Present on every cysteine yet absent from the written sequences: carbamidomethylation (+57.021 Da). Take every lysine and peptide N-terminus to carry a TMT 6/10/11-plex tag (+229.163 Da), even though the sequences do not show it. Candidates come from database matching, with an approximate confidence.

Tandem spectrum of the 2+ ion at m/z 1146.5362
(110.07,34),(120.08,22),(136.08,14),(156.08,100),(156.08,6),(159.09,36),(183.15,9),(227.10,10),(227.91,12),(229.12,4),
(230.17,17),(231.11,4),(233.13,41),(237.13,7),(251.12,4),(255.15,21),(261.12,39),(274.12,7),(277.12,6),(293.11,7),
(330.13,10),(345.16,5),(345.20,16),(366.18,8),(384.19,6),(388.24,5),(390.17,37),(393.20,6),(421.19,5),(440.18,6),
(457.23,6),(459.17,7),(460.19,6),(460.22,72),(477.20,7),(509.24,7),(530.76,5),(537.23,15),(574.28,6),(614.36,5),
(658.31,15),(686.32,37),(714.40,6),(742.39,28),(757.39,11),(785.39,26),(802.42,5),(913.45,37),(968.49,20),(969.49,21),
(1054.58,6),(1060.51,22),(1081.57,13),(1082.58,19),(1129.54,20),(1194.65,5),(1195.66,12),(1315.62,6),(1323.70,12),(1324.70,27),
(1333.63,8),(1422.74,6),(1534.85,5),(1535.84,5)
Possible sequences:
- DDPEVQFSWFVDDVEVH - 0.99
Chemical formula: C102[13C]4H147N22[15N]O34 | Calculated mass: 2291.0585 Da | Matched intensity: 55% | Bond coverage: 10 of 16 | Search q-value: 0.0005 | Specificity: one end was not made by the enzyme | Order taken from the database: P3-E4, S8-W9, F10-V14
Assigned peaks: 110.07 -> H immonium | 120.08 -> F immonium | 156.08 -> y1 | 159.09 -> W immonium | 227.10 -> internal PE | 229.12 -> internal EV | 230.17 -> cleaved tag | 237.13 -> y2-H2O | 255.15 -> y2 | 274.12 -> internal SW | 330.13 -> internal VDD | 345.20 -> b1 | 366.18 -> y3-H2O | 384.19 -> y3 | 421.19 -> internal FSW | 459.17 -> internal DDVE | 460.22 -> b2 | 477.20 -> internal FVDD | 686.32 -> b4 | 757.39 -> a5 | 785.39 -> b5 | 913.45 -> b6 | 1060.51 -> b7 | 1129.54 -> b8-H2O | 1315.62 -> b9-H2O | 1333.63 -> b9

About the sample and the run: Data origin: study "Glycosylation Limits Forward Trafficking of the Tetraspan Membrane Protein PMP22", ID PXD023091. Sample: Homo sapiens. Sample details: strain: HEK293; material: cell lysate; treatment: anti-myc co-immunoprecipitation (PMP22 bait); extract: anti-myc immunoprecipitate; method: TMT 6-plex, MudPIT LC-MS/MS. The peptides result from digestion with trypsin. The fragmentation method was HCD.